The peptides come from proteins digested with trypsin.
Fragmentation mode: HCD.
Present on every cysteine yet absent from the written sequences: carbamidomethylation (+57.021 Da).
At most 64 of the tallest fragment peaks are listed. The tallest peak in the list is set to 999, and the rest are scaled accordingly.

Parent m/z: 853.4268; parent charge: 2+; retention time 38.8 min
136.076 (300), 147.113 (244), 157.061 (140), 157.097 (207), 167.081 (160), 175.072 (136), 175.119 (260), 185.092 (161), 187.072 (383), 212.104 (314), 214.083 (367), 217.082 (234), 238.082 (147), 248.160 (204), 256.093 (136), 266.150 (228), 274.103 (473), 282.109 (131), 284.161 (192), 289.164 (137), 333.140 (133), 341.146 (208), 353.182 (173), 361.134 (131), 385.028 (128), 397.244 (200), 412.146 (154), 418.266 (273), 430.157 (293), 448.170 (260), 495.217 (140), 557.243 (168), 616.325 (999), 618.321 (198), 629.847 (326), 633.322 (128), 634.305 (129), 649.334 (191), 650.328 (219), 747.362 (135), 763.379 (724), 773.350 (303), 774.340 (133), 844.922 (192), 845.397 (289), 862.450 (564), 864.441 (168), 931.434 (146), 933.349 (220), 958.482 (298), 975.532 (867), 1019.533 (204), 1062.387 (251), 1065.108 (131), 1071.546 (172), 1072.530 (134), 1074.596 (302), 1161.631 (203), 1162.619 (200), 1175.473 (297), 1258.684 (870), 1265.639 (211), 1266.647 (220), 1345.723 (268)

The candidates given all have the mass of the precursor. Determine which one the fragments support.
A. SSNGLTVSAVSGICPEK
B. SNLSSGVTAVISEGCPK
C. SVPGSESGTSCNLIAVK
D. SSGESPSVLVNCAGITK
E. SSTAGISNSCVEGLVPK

It's D: SSGESPSVLVNCAGITK. How many b and y ions does each candidate match? 2 for A, 1 for B, 2 for C, 15 for D and 2 for E.

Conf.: 0.99
Peak identities: 147.113 = y1 | 157.061 = b2-H2O | 175.072 = b2 | 214.083 = b3-H2O | 248.160 = y2 | 256.093 = internal SGE-H2O | 266.150 = internal PSV-H2O | 274.103 = internal SGE | 284.161 = internal PSV | 333.140 = a4 | 361.134 = b4 | 397.244 = internal PSVL | 418.266 = y4 | 430.157 = b5-H2O | 448.170 = b5 | 629.847 = y12 2+ | 649.334 = y6 | 763.379 = y7 | 844.922 = precursor-NH3 2+ | 862.450 = y8 | 975.532 = y9 | 1074.596 = y10 | 1161.631 = y11 | 1258.684 = y12 | 1345.723 = y13